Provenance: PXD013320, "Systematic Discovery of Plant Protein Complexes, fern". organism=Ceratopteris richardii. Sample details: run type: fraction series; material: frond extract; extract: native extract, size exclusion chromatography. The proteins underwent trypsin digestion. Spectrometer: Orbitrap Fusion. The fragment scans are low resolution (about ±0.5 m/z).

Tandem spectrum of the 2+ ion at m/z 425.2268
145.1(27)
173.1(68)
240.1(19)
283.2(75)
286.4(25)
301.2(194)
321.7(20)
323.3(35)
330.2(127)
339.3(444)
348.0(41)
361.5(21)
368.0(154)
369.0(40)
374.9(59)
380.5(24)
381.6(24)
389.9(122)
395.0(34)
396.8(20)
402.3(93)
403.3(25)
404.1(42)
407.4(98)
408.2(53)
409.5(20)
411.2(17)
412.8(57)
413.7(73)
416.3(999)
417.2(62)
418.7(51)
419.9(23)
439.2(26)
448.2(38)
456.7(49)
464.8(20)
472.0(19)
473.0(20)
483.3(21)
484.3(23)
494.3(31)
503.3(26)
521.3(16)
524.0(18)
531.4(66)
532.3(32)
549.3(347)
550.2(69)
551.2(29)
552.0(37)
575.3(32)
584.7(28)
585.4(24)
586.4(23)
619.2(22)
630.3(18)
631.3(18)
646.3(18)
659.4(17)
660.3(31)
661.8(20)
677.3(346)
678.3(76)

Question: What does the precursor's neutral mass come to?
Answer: Applying (m/z − 1.00728) × 2 yields 848.439 Da.

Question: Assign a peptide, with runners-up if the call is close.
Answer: ATQFTPGK
Confidence: near certain, 99%
Competing matches: none found

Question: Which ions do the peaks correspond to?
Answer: y4 (402.3); y5 (549.3); y6 (677.3); y6++ (339.3); y7++ (389.9); b2 (173.1); b4 (448.2); b6 (646.3); y6-NH3 (660.3); y6-H2O++ (330.2); a2 (145.1); y3 or b3 (301.2); precursor-H2O++ (416.3); y4 13C (403.3); y5 13C (550.2); y6 13C (678.3)

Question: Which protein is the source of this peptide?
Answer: Chlorophyll a-b binding protein, chloroplastic (KP509_10G082500, A0A8T2TXK5), residues 260 to 267 (other genes whose proteins hold it: 10).

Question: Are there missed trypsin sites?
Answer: No missed cleavages.